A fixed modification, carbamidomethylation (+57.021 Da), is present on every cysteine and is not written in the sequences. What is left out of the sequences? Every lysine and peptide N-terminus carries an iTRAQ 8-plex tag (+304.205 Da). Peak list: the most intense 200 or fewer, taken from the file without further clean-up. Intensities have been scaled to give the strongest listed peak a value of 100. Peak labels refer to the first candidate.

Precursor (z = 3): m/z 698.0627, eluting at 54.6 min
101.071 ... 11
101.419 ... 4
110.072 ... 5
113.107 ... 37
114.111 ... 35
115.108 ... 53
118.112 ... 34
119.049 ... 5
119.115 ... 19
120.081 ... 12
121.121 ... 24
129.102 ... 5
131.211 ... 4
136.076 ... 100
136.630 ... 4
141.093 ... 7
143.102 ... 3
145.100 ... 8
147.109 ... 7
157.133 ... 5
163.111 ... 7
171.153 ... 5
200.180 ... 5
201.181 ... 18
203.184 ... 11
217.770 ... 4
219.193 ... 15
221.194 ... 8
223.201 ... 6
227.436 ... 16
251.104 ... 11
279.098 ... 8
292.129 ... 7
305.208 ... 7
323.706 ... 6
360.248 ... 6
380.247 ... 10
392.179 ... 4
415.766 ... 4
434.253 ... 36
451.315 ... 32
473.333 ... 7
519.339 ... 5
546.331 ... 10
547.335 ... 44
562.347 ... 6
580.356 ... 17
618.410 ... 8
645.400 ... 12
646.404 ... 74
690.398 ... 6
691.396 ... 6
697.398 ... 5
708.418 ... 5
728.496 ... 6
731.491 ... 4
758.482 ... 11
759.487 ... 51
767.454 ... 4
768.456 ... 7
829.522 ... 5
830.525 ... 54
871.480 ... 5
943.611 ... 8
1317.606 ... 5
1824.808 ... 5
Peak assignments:
immonium Q	101.071
reporter ion	113.107
reporter ion	114.111
reporter ion	115.108
reporter ion	118.112
reporter ion	119.115
reporter ion	121.121
immonium Y	136.076
int. YD-CO	251.104
int. YD	279.098
int. YQ	292.129
int. LYD	392.179
b1	434.253
y1	451.315
a2	519.339
b2	547.335
y2-H2O	562.347
y2	580.356
a3	618.410
b3	646.404
y3-H2O	690.398
y3-NH3	691.396
y3	708.418
a4	731.491
b4	759.487
b5	830.525
y4	871.480
b6	943.611
Proposed sequence: ELVLALYDYQEK [0.99]
PTMs: only the fixed ones | Error: -2.4 ppm | Matched intensity: 72% | Backbone bonds with an ion: 10 of 11 | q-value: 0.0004 | Neutral mass: 2091.166 Da | Order not shown by the fragments: Y7-D8

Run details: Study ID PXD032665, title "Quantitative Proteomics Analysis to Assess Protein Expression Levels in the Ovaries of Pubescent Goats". The sample was obtained from Capra hircus. Sample details: strain: Anhui white goat; material: ovary; itraq mix: prepubertal and pubertal ovaries. The proteins had been digested by trypsin. Measured on Q Exactive HF.